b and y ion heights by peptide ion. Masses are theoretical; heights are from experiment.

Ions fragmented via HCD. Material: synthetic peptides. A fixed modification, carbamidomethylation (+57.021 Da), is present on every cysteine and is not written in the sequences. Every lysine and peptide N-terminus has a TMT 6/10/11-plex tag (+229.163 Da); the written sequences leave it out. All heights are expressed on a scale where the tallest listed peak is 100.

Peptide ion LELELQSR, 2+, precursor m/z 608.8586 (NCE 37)
-----
1) [175.119:36] [y1]
2) [262.151:9] [y2]
3) [343.254:23] [b1]
4) [390.210:5] [y3]
5) [472.297:42] [b2]
6) [503.294:36] [y4]
7) [585.381:31] [b3]
8) [632.336:9] [y5]
9) [714.424:100] [b4]
10) [745.420:30] [y6]
11) [827.508:38] [b5]
12) [874.463:31] [y7]
13) [955.566:16] [b6]
-----

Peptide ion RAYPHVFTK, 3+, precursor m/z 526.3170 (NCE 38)
-----
1) [310.690:6] [b3 2+]
2) [359.216:15] [b4 2+]
3) [376.276:54] [y1]
4) [386.271:4] [b1]
5) [427.745:100] [b5 2+]
6) [430.763:4] [y5 2+]
7) [477.323:27] [y2]
8) [550.814:9] [b7 2+]
9) [620.372:5] [b3]
10) [624.392:65] [y3]
11) [723.460:25] [y4]
12) [854.483:11] [b5]
-----

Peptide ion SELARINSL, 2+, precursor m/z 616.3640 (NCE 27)
-----
1) [132.102:10] [y1]
2) [219.134:37] [y2]
3) [317.202:37] [b1]
4) [333.177:23] [y3]
5) [393.737:70] [b5 2+]
6) [446.245:90] [b2]
7) [450.279:23] [b6 2+]
8) [507.301:57] [b7 2+]
9) [550.817:100] [b8 2+]
10) [559.329:60] [b3]
11) [602.362:27] [y5]
12) [630.366:43] [b4]
13) [673.399:27] [y6]
14) [786.483:67] [y7]
15) [915.526:33] [y8]
-----

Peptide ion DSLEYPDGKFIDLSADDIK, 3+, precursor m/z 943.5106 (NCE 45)
-----
1) [345.197:56] [b1]
2) [376.276:57] [y1]
3) [432.229:69] [b2]
4) [489.360:55] [y2]
5) [545.313:49] [b3]
6) [604.387:22] [y3]
7) [674.356:100] [b4]
8) [719.414:8] [y4]
9) [732.393:6] [b9 2+]
10) [790.451:32] [y5]
11) [805.927:2] [b10 2+]
12) [837.419:31] [b5]
13) [877.483:10] [y6]
14) [919.982:4] [b12 2+]
15) [934.472:2] [b6]
16) [990.567:11] [y7]
17) [1049.499:14] [b7]
18) [1105.594:6] [y8]
19) [1218.678:3] [y9]
-----

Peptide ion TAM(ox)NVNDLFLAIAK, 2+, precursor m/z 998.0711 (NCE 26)
-----
1) [331.218:29] [b1]
2) [376.276:82] [y1]
3) [402.255:26] [b2]
4) [447.313:100] [y2]
5) [549.290:16] [b3]
6) [560.397:50] [y3]
7) [631.434:47] [y4]
8) [663.333:10] [b4]
9) [744.518:30] [y5]
10) [762.402:29] [b5]
11) [832.966:2] [y13 2+]
12) [876.445:13] [b6]
13) [891.586:24] [y6]
14) [991.472:66] [b7]
15) [1004.671:66] [y7]
16) [1104.556:19] [b8]
17) [1119.698:8] [y8]
18) [1233.740:25] [y9]
19) [1251.624:15] [b9]
20) [1332.809:6] [y10]
21) [1364.708:18] [b10]
22) [1435.745:20] [b11]
23) [1548.829:21] [b12]
24) [1593.887:5] [y12]
25) [1619.866:13] [b13]
26) [1664.924:6] [y13]
-----

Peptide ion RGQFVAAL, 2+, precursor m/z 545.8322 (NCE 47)
-----
1) [132.102:57] [y1]
2) [203.139:35] [y2]
3) [359.714:100] [b4 2+]
4) [386.271:20] [b1]
5) [409.248:72] [b5 2+]
6) [443.293:36] [b2]
7) [444.766:24] [b6 2+]
8) [571.351:45] [b3]
9) [718.420:81] [b4]
10) [817.488:31] [b5]
11) [888.525:12] [b6]
-----

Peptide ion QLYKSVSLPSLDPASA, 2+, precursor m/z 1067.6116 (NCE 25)
-----
1) [345.177:13] [y4]
2) [460.204:3] [y5]
3) [689.429:10] [b8 2+]
4) [737.955:2] [b9 2+]
5) [757.373:18] [y8]
6) [781.471:4] [b10 2+]
7) [838.013:10] [b11 2+]
8) [870.457:2] [y9]
9) [895.527:100] [b12 2+]
10) [944.053:3] [b13 2+]
11) [957.489:1] [y10]
12) [979.572:13] [b14 2+]
13) [991.634:2] [b4]
14) [1023.088:10] [b15 2+]
15) [1177.734:4] [b6]
16) [1264.767:3] [b7]
17) [1377.851:12] [b8]
18) [1675.019:1] [b11]
19) [1790.046:3] [b12]
-----

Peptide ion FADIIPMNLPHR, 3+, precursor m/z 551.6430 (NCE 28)
-----
1) [175.119:3] [y1]
2) [205.119:2] [y3 2+]
3) [384.203:1] [y6 2+]
4) [409.231:22] [y3]
5) [432.729:99] [y7 2+]
6) [489.271:3] [y8 2+]
7) [522.315:4] [y4]
8) [563.303:34] [b3]
9) [636.358:19] [y5]
10) [676.387:100] [b4]
11) [767.398:9] [y6]
12) [789.471:52] [b5]
13) [864.451:81] [y7]
-----